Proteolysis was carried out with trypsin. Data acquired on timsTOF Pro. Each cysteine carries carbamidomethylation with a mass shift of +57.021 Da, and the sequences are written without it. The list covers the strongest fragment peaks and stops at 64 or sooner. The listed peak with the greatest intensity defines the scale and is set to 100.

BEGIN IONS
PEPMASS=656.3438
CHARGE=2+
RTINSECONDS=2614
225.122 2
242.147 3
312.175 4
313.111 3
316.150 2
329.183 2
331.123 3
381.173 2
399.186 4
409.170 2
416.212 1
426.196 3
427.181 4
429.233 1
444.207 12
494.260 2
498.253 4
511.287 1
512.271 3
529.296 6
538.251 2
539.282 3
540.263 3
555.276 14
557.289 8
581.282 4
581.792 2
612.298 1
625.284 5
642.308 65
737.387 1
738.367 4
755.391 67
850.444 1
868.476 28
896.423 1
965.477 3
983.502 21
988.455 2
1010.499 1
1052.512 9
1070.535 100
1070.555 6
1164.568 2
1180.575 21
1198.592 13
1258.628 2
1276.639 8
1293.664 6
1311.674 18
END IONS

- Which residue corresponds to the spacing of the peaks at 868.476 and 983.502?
  With a residue mass of 115.027, aspartate (D) matches the gap of 115.026.

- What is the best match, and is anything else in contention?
  - LQSDIISGWHR - 99%

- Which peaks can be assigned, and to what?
  225.122,b2-NH3+
242.147,b2+
312.175,y2+
313.111,int. QSD-H2O
316.150,int. SDI
329.183,b3+
331.123,int. QSD
416.212,a4+
426.196,b4-H2O+
427.181,b4-NH3+
429.233,int. SDII
444.207,b4+
498.253,y3+
529.296,a5+
538.251,y4-NH3+
539.282,b5-H2O+
540.263,b5-NH3+
555.276,y4+
557.289,b5+
625.284,y5-NH3+
642.308,y5+
737.387,y6-H2O+
738.367,y6-NH3+
755.391,y6+
868.476,y7+
983.502,y8+
1070.535,y9+
1180.575,y10-H2O+
1198.592,y10+
1311.674,precursor+

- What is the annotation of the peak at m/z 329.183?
  Ion b3+ is the peak at m/z 329.183: the first 3 residues (LQS), charge 1+.